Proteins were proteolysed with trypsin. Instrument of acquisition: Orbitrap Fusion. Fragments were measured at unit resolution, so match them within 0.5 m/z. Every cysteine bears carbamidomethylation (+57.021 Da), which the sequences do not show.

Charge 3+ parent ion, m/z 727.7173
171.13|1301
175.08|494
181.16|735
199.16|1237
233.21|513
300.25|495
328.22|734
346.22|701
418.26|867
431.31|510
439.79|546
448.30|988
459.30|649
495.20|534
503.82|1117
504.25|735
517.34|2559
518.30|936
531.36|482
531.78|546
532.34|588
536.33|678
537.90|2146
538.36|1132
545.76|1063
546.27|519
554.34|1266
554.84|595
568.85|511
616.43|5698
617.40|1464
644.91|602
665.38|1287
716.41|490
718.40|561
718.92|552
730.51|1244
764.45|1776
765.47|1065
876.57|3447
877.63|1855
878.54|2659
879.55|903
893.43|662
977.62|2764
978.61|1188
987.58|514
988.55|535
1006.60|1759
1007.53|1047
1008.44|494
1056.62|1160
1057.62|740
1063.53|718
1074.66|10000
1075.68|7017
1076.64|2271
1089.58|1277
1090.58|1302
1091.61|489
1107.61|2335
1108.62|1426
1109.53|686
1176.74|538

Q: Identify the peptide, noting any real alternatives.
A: LGEVHEVNQTPTFIVVNER - 99%

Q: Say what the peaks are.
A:
y1: 175.08
y3: 418.26
y4: 517.34
y5: 616.43
y7: 876.57
y8: 977.62
y9: 1074.66
y9^2+: 537.90
b2: 171.13
b3: 300.25
b5: 536.33
b6: 665.38
b7: 764.45
b8: 878.54
b8^2+: 439.79
b9: 1006.60
b9^2+: 503.82
b10: 1107.61
b10^2+: 554.34
y9-18: 1056.62
b9-18: 988.55
b10-18: 1089.58
b10-17: 1090.58
y5 isotope: 617.40
b7 isotope: 765.47
y7 isotope: 877.63
b8 isotope: 879.55
y8 isotope: 978.61
b9 isotope: 1007.53
y9 isotope: 1075.68
b10-17 isotope: 1091.61
b10 isotope: 1108.62

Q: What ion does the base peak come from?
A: m/z 1074.66, ion y9, the last 9 residues (PTFIVVNER), charge 1+.

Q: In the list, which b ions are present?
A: b2, b3, b5, b6, b7, b8, b9 and b10.